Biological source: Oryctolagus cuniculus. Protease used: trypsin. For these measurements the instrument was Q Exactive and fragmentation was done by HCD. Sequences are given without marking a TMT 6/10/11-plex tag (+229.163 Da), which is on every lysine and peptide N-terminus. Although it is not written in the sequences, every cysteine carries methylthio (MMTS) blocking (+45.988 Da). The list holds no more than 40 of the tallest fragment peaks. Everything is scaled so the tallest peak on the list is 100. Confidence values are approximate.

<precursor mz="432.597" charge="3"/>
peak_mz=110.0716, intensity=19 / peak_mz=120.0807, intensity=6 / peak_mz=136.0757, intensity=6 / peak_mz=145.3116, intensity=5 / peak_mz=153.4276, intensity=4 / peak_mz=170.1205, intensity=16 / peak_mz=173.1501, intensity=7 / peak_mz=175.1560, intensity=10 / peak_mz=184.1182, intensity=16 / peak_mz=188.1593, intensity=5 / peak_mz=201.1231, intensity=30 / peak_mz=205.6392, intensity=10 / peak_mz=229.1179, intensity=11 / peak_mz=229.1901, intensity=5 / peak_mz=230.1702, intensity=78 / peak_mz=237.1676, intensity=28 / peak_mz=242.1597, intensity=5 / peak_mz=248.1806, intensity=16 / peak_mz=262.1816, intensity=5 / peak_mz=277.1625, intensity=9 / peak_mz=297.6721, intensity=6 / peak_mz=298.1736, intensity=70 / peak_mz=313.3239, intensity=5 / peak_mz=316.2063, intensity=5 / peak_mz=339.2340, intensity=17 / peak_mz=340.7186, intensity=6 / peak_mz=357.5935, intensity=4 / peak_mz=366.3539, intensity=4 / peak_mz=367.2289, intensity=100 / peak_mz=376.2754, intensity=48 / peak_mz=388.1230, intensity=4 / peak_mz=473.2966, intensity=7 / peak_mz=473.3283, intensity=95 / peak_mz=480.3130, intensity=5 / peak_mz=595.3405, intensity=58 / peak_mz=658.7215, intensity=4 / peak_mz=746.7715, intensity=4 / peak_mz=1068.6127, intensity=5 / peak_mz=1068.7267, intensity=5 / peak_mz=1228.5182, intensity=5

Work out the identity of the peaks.
y1 (376.2754) | y2 (473.3283) | y2^2 (237.1676) | b1 (367.2289) | b1^2 (184.1182) | b2 (480.3130) | b3 (595.3405) | b3^2 (298.1736) | a1 (339.2340) | internal-ID-CO (201.1231) | internal-ID (229.1179) | Imm-H (110.0716) | tag ion (230.1702)

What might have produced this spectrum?
HIDIDPK
Match confidence: probable, 95%